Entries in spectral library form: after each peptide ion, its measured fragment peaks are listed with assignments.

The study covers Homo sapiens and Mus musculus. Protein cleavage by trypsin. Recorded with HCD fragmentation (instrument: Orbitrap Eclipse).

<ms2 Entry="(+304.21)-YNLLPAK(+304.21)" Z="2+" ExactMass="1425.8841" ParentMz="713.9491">
<peak_list>
<peak mz="120.081" intensity="7"/>
<peak mz="136.076" intensity="6" ion="imm(Y)"/>
<peak mz="175.119" intensity="10"/>
<peak mz="179.170" intensity="7"/>
<peak mz="181.474" intensity="100"/>
<peak mz="181.481" intensity="43"/>
<peak mz="200.139" intensity="4" ion="internal NL-28"/>
<peak mz="211.144" intensity="4" ion="internal LP"/>
<peak mz="222.157" intensity="4"/>
<peak mz="226.119" intensity="7"/>
<peak mz="228.134" intensity="4" ion="internal NL"/>
<peak mz="228.154" intensity="5"/>
<peak mz="230.170" intensity="13"/>
<peak mz="232.177" intensity="6"/>
<peak mz="233.180" intensity="22"/>
<peak mz="233.381" intensity="3"/>
<peak mz="251.204" intensity="4"/>
<peak mz="274.186" intensity="3"/>
<peak mz="278.114" intensity="5"/>
<peak mz="290.183" intensity="4"/>
<peak mz="304.230" intensity="4"/>
<peak mz="305.214" intensity="34" ion="whole tag"/>
<peak mz="314.387" intensity="4"/>
<peak mz="323.225" intensity="5"/>
<peak mz="348.030" intensity="4"/>
<peak mz="372.244" intensity="3"/>
<peak mz="387.238" intensity="7"/>
<peak mz="388.287" intensity="5"/>
<peak mz="418.298" intensity="6"/>
<peak mz="440.283" intensity="21" ion="a1"/>
<peak mz="451.320" intensity="49" ion="y1"/>
<peak mz="453.038" intensity="3"/>
<peak mz="458.274" intensity="6"/>
<peak mz="464.293" intensity="4"/>
<peak mz="468.278" intensity="35" ion="b1"/>
<peak mz="503.314" intensity="4"/>
<peak mz="505.328" intensity="3" ion="y2-17"/>
<peak mz="522.357" intensity="12" ion="y2"/>
<peak mz="535.274" intensity="3"/>
<peak mz="548.340" intensity="4"/>
<peak mz="549.341" intensity="4"/>
<peak mz="554.326" intensity="9" ion="a2"/>
<peak mz="582.321" intensity="67" ion="b2"/>
<peak mz="599.390" intensity="4"/>
<peak mz="605.393" intensity="4"/>
<peak mz="619.410" intensity="86" ion="y3"/>
<peak mz="620.369" intensity="4"/>
<peak mz="651.400" intensity="6"/>
<peak mz="667.410" intensity="32" ion="a3"/>
<peak mz="695.405" intensity="59" ion="b3"/>
<peak mz="705.417" intensity="8"/>
<peak mz="732.495" intensity="10" ion="y4"/>
<peak mz="767.480" intensity="6"/>
<peak mz="780.495" intensity="12" ion="a4"/>
<peak mz="781.497" intensity="13"/>
<peak mz="808.488" intensity="31" ion="b4"/>
<peak mz="809.491" intensity="33"/>
<peak mz="846.581" intensity="4"/>
<peak mz="1011.904" intensity="3"/>
<peak mz="1123.678" intensity="4"/>
<peak mz="1248.688" intensity="6"/>
<peak mz="1249.524" intensity="3"/>
<peak mz="1266.535" intensity="5"/>
<peak mz="1266.758" intensity="13"/>
</peak_list>
</ms2>
Reliability: 95%

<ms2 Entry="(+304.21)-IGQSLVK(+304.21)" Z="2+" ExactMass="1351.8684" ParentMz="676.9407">
<peak_list>
<peak mz="120.081" intensity="9"/>
<peak mz="136.076" intensity="10"/>
<peak mz="149.590" intensity="7"/>
<peak mz="149.595" intensity="8"/>
<peak mz="149.600" intensity="7"/>
<peak mz="149.605" intensity="19"/>
<peak mz="149.610" intensity="21"/>
<peak mz="149.615" intensity="10"/>
<peak mz="149.619" intensity="7"/>
<peak mz="149.624" intensity="8"/>
<peak mz="149.629" intensity="4"/>
<peak mz="173.150" intensity="7"/>
<peak mz="175.119" intensity="11"/>
<peak mz="181.475" intensity="31"/>
<peak mz="213.087" intensity="10"/>
<peak mz="230.170" intensity="48"/>
<peak mz="232.177" intensity="10"/>
<peak mz="233.180" intensity="16"/>
<peak mz="273.119" intensity="7" ion="internal GQS"/>
<peak mz="304.230" intensity="7"/>
<peak mz="305.214" intensity="68" ion="whole tag"/>
<peak mz="368.193" intensity="7"/>
<peak mz="388.288" intensity="11"/>
<peak mz="390.304" intensity="48" ion="a1"/>
<peak mz="418.299" intensity="75" ion="b1"/>
<peak mz="420.242" intensity="5"/>
<peak mz="451.320" intensity="100" ion="y1"/>
<peak mz="475.320" intensity="20" ion="b2"/>
<peak mz="492.346" intensity="5"/>
<peak mz="522.357" intensity="5"/>
<peak mz="550.389" intensity="45" ion="y2"/>
<peak mz="562.352" intensity="5"/>
<peak mz="575.384" intensity="12" ion="a3"/>
<peak mz="579.378" intensity="4"/>
<peak mz="596.337" intensity="5"/>
<peak mz="603.379" intensity="38" ion="b3"/>
<peak mz="644.884" intensity="5"/>
<peak mz="662.415" intensity="8" ion="a4"/>
<peak mz="663.473" intensity="16" ion="y3"/>
<peak mz="672.400" intensity="10" ion="b4-18"/>
<peak mz="690.410" intensity="46" ion="b4"/>
<peak mz="750.504" intensity="30" ion="y4"/>
<peak mz="774.505" intensity="4"/>
<peak mz="775.500" intensity="18" ion="a5"/>
<peak mz="780.467" intensity="6"/>
<peak mz="785.484" intensity="16" ion="b5-18"/>
<peak mz="803.494" intensity="53" ion="b5"/>
<peak mz="810.432" intensity="5"/>
<peak mz="811.435" intensity="7"/>
<peak mz="874.567" intensity="10" ion="a6"/>
<peak mz="878.562" intensity="5" ion="y5"/>
<peak mz="902.562" intensity="43" ion="b6"/>
<peak mz="920.570" intensity="5"/>
<peak mz="935.584" intensity="40" ion="y6"/>
<peak mz="968.596" intensity="7"/>
<peak mz="1042.642" intensity="5"/>
<peak mz="1048.667" intensity="12"/>
<peak mz="1123.712" intensity="13"/>
<peak mz="1127.626" intensity="9"/>
<peak mz="1179.741" intensity="8"/>
<peak mz="1180.735" intensity="10"/>
<peak mz="1191.740" intensity="24"/>
<peak mz="1195.750" intensity="27"/>
<peak mz="1197.758" intensity="82"/>
</peak_list>
</ms2>
Reliability: 98%

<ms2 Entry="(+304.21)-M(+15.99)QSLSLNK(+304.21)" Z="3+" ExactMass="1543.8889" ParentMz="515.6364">
<peak_list>
<peak mz="120.081" intensity="8"/>
<peak mz="136.076" intensity="7"/>
<peak mz="149.605" intensity="14"/>
<peak mz="149.610" intensity="15"/>
<peak mz="149.615" intensity="7"/>
<peak mz="153.066" intensity="7"/>
<peak mz="155.118" intensity="8"/>
<peak mz="171.076" intensity="11"/>
<peak mz="173.128" intensity="44" ion="internal SL-28"/>
<peak mz="180.632" intensity="19"/>
<peak mz="181.474" intensity="18"/>
<peak mz="183.113" intensity="15" ion="internal SL-18"/>
<peak mz="198.087" intensity="8"/>
<peak mz="201.123" intensity="13" ion="internal SL"/>
<peak mz="203.143" intensity="10"/>
<peak mz="226.628" intensity="21"/>
<peak mz="230.170" intensity="22"/>
<peak mz="233.180" intensity="10"/>
<peak mz="235.142" intensity="18"/>
<peak mz="258.658" intensity="11"/>
<peak mz="279.664" intensity="21"/>
<peak mz="284.656" intensity="9"/>
<peak mz="290.658" intensity="9"/>
<peak mz="293.169" intensity="17"/>
<peak mz="293.661" intensity="6"/>
<peak mz="305.214" intensity="68" ion="whole tag"/>
<peak mz="311.171" intensity="12"/>
<peak mz="311.663" intensity="11"/>
<peak mz="320.176" intensity="8"/>
<peak mz="325.169" intensity="56"/>
<peak mz="334.174" intensity="28"/>
<peak mz="360.257" intensity="10"/>
<peak mz="367.713" intensity="7"/>
<peak mz="388.252" intensity="30"/>
<peak mz="388.288" intensity="32"/>
<peak mz="405.278" intensity="7"/>
<peak mz="418.298" intensity="9"/>
<peak mz="451.320" intensity="82" ion="y1"/>
<peak mz="452.250" intensity="95" ion="b1"/>
<peak mz="461.304" intensity="9"/>
<peak mz="469.276" intensity="14"/>
<peak mz="487.356" intensity="10"/>
<peak mz="548.336" intensity="21" ion="y2-17"/>
<peak mz="552.313" intensity="7" ion="a2"/>
<peak mz="552.367" intensity="7"/>
<peak mz="565.362" intensity="100" ion="y2"/>
<peak mz="575.347" intensity="9"/>
<peak mz="576.331" intensity="6"/>
<peak mz="580.308" intensity="44" ion="b2"/>
<peak mz="585.331" intensity="14"/>
<peak mz="603.342" intensity="25" ion="b3-64"/>
<peak mz="639.345" intensity="10" ion="a3"/>
<peak mz="649.329" intensity="29" ion="b3-18"/>
<peak mz="667.340" intensity="54" ion="b3"/>
<peak mz="678.446" intensity="21" ion="y3"/>
<peak mz="688.430" intensity="9"/>
<peak mz="716.425" intensity="9" ion="b4-64"/>
<peak mz="765.477" intensity="31" ion="y4"/>
<peak mz="780.423" intensity="11" ion="b4"/>
<peak mz="785.446" intensity="18"/>
<peak mz="803.457" intensity="11" ion="b5-64"/>
<peak mz="849.444" intensity="25" ion="b5-18"/>
<peak mz="867.454" intensity="10" ion="b5"/>
<peak mz="870.533" intensity="6"/>
</peak_list>
</ms2>
Reliability: 99%